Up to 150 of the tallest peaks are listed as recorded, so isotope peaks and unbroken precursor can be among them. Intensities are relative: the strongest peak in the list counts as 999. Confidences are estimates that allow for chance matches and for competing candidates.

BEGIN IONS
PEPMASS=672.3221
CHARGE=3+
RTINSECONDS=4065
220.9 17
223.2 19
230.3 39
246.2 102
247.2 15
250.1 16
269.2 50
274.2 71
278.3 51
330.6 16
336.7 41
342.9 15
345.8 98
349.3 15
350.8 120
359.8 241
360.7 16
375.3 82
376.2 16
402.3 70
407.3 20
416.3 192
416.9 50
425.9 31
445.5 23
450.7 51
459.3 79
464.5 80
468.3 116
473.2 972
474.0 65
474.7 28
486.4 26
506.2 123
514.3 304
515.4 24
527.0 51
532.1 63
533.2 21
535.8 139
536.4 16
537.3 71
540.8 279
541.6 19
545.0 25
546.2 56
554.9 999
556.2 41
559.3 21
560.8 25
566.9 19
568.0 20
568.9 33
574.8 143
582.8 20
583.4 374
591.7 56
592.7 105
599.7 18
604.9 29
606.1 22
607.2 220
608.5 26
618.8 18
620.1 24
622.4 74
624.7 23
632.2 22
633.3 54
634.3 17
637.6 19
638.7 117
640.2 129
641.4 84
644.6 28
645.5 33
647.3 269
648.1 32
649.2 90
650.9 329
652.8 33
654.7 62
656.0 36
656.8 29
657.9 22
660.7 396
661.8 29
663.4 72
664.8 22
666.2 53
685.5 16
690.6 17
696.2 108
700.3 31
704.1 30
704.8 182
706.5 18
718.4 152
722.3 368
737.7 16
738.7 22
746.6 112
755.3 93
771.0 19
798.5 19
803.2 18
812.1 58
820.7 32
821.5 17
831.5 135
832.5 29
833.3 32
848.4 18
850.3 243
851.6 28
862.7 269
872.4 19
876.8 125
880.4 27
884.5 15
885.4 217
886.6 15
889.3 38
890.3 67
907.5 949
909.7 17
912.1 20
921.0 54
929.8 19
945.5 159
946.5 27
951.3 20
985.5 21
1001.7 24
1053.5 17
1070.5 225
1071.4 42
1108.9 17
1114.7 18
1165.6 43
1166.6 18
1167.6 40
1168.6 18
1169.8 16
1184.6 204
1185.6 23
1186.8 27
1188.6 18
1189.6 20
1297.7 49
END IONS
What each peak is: 246.2 = y2; 375.3 = y3; 506.2 = y4; 607.2 = y5; 722.3 = y6; 850.3 = y7; 425.9 = y7++; 907.5 = y8; 1070.5 = y9; 535.8 = y9++; 1184.6 = y10; 592.7 = y10++; 1297.7 = y11; 649.2 = y11++; 468.3 = b2; 718.4 = b4; 359.8 = b4++; 831.5 = b5; 416.3 = b5++; 945.5 = b6; 473.2 = b6++; 554.9 = b7++; 1165.6 = b8; 583.4 = b8++; 647.3 = b9++; 704.8 = b10++; 755.3 = b11++; 885.4 = b13++; 921.0 = b14++; 537.3 = b3-H2O; 700.3 = b4-H2O; 574.8 = b8-NH3++ or b8-H2O++; 376.2 = y3 isotope; 832.5 = b5 isotope; 946.5 = b6 isotope; 1071.4 = y9 isotope; 1166.6 = b8 isotope; 1185.6 = y10 isotope
Match: (tmt)-THSYLNYGQDTMEAR (confident)
Modified residues: a TMT 6/10/11-plex tag on the N-terminus; Molecular formula: C83[13C]4H132N23[15N]O29S; Monoisotopic mass: 2013.9417 Da; Precursor mass error: +1.4 ppm; Intensity explained: 58%; Bond coverage: 12 of 14; Protein match: Ectonucleoside triphosphate diphosphohydrolase 3 (PAPYR_10223, A0ABQ8U6D5); Species: Paratrimastix pyriformis; Cleavage: one end was not made by the enzyme; Stretches of unproven order: T1-H2, S3-Y4

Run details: Organism(s): Paratrimastix pyriformis. Conditions of this sample: material: cells; tmt channels: differential centrifugation subcellular fractions (LOPIT). Proteins were digested with trypsin. Instrument and fragmentation method: Orbitrap Fusion, CID. The fragment scans are low resolution (about ±0.5 m/z).